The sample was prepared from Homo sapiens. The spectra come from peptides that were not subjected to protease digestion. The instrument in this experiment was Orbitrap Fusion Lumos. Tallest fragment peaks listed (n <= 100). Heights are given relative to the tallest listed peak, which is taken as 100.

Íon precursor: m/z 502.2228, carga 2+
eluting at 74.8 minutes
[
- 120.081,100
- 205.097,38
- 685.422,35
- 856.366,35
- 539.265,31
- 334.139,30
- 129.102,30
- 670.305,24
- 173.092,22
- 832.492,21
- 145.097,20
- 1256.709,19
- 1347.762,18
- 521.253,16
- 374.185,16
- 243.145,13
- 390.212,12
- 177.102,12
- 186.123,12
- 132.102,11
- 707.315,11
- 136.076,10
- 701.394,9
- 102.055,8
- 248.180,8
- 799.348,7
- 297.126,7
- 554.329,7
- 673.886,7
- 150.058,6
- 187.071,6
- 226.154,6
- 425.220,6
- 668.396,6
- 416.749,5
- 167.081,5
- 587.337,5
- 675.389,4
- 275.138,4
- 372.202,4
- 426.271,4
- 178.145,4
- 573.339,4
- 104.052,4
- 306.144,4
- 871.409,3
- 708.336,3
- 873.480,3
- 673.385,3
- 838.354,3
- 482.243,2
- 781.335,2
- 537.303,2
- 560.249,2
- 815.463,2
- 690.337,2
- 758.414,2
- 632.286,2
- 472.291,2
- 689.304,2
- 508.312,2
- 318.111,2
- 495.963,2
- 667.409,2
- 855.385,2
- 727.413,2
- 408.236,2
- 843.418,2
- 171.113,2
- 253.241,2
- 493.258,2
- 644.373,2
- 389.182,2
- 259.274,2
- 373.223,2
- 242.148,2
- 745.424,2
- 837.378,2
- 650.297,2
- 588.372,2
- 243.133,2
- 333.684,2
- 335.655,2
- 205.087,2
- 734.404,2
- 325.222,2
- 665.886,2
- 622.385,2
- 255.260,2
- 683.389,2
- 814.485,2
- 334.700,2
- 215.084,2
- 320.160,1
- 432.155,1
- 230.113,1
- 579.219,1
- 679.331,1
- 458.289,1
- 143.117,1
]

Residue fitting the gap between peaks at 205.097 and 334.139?
gap=129.042; residue=glutamate (E); residue mass=129.043

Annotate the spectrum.
ion	m/z
y1 +M	150.058
y2 +F	297.126
y3 +K	425.220
y4 +G	482.243
y5 +G	539.265
y6 +M	670.305
y6²⁺	335.655
y7 +E	799.348
y8 +G	856.366
b2 +FG	205.097
b3 +E	334.139
b6 +MGG	579.219
b7 +K	707.315
y7-H2O	781.335
y8-H2O	838.354
b7-H2O	689.304
a2	177.102
a3	306.144
internal GK	186.123
internal GE	187.071
internal GGK	243.145
internal GEM	318.111
internal MGGK	374.185
internal GGKF	390.212
immonium E	102.055
immonium M	104.052
immonium F	120.081

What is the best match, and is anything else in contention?
FGEMGGKFM (99%)